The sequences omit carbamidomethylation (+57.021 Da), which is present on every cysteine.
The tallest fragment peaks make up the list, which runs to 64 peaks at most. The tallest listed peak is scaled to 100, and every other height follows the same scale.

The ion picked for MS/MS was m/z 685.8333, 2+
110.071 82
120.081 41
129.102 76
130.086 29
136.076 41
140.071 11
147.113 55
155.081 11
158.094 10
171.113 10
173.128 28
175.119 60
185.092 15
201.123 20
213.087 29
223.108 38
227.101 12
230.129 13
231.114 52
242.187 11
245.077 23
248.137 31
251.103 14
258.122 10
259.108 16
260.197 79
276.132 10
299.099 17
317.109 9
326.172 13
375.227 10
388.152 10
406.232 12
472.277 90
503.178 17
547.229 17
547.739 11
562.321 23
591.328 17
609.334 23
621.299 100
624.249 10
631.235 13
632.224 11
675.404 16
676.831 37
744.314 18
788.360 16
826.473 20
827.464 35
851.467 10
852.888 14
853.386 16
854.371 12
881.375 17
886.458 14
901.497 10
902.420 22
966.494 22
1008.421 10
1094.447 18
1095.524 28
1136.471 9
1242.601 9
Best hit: QFEDELHPDLK (very high)
Calculated monoisotopic mass: 1369.6514 Da
Precursor error: +0.5 ppm
Share of listed intensity explained: 56%
Cleavages seen: 9 of 10
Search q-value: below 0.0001
Taxon: Homo sapiens
Neutral mass: 1369.652 Da
Fragment matches:
ion	m/z
y1+	147.11
y2+	260.20
y3+	375.23
y4+	472.28
y5+	609.33
y7+	851.47
y8+	966.49
y9+	1095.52
y10+	1242.60
b2+	276.13
y1-H2O+	129.10
y1-NH3+	130.09
y2-H2O+	242.19
y5-H2O+	591.33
b2-H2O+	258.12
b2-NH3+	259.11
b3-NH3+	388.15
b4-NH3+	503.18
b5-H2O+	631.24
b5-NH3+	632.22
b6-H2O+	744.31
b7-H2O+	881.38
b9-NH3+	1094.45
b9-H2O++	547.23
a2+	248.14
precursor-H2O++	676.83
int. PD-CO	185.09
int. PD	213.09
int. ED	245.08
int. PDL	326.17
imm H	110.07
imm F	120.08

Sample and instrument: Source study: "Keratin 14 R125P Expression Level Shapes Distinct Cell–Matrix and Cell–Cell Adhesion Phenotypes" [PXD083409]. Derived from Homo sapiens. Experimental condition: material: integrin adhesion complexes from keratinocytes; time: 72 h culture; extract: DTBP-crosslinked integrin adhesion complex isolation, in-gel trypsin digestion. Enzyme used for proteolysis: trypsin. The mass spectrometer was Q Exactive HF.